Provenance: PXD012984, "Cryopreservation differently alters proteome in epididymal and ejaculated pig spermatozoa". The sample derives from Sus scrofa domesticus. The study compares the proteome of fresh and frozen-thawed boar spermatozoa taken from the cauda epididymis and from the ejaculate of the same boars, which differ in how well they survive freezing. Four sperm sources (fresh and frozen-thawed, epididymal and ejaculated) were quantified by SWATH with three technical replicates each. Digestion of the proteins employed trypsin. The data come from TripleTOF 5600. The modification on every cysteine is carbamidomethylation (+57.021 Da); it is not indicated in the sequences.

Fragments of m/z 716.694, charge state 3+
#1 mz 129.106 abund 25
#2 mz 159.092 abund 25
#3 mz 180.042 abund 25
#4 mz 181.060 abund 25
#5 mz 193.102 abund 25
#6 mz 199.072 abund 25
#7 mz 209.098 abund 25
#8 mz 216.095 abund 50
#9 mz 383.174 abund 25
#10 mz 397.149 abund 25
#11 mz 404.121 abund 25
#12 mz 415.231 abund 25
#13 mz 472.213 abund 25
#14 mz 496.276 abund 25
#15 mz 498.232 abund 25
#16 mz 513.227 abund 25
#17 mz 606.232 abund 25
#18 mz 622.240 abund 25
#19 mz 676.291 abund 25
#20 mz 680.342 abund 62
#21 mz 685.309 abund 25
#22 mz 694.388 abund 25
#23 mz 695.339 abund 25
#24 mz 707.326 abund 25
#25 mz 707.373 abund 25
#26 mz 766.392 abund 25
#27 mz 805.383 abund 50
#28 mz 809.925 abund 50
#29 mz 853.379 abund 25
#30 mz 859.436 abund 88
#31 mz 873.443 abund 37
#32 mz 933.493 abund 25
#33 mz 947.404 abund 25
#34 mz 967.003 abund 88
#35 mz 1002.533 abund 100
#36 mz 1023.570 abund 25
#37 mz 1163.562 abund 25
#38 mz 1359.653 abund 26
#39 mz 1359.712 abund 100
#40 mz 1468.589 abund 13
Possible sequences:
1. SQSQVSATPVTEKEMELQR 0.90
Mods: none; Theoretical neutral mass: 2147.0528 Da; Cleavages seen: 8 of 18
Peak identities:
* 805.383 = y6
* 933.493 = y7
* 1163.562 = y9
* 1359.712 = y11
* 680.342 = y11 2+
* 766.392 = y13 2+
* 809.925 = y14 2+
* 859.436 = y15 2+
* 967.003 = y17 2+
* 216.095 = b2
* 199.072 = b2-NH3
* 513.227 = b5-NH3